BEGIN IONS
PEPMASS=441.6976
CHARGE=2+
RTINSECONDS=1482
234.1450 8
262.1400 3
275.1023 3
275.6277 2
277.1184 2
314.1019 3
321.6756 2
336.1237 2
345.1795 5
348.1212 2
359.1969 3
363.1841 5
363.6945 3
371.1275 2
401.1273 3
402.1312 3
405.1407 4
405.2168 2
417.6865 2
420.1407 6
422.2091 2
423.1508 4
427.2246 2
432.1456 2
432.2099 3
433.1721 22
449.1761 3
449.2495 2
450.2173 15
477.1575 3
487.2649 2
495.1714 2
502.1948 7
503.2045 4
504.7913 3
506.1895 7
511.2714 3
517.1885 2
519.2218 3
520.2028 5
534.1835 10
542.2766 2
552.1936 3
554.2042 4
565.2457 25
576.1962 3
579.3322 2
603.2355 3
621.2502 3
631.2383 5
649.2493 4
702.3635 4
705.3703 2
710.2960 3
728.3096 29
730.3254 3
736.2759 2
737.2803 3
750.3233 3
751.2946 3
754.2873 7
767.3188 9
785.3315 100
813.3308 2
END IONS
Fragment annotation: y(2) +SK 234.1450, y(3) +E 363.1841, y(4) +S 450.2173, y(5) +D 565.2457, y(6) +Y 728.3096, y(7) +G 785.3315, b(4) 433.1721, b(5) +S 520.2028, b(6) +E 649.2493, b(7) +S 736.2759, y(3)-H2O 345.1795, y(4)-H2O 432.2099, y(6)-H2O 710.2960, y(7)-H2O 767.3188, b(5)-H2O 502.1948, b(6)-H2O 631.2383, a(6) 621.2502, int(GYDS) 423.1508, int(YDSE) 495.1714
Assignment: PGYDSESK
Posterior probability: 0.99
Other contenders: none
Precursor mass error: +4.5 ppm | Explained intensity: 65% | From protein: Large ribosomal subunit protein uL18 (RPL5, P46777) | Protein's organism: Homo sapiens | Residues the ladder does not order: none

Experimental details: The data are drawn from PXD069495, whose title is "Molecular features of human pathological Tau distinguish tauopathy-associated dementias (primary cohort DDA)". Sample origin: Homo sapiens. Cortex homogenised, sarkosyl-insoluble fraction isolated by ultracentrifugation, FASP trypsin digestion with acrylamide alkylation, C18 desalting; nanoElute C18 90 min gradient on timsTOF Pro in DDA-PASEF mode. Sample conditions: material: cerebral cortex; clinical group: chronic traumatic encephalopathy; extract: sarkosyl-insoluble fraction. The peptides result from digestion with trypsin. MS used: timsTOF Pro.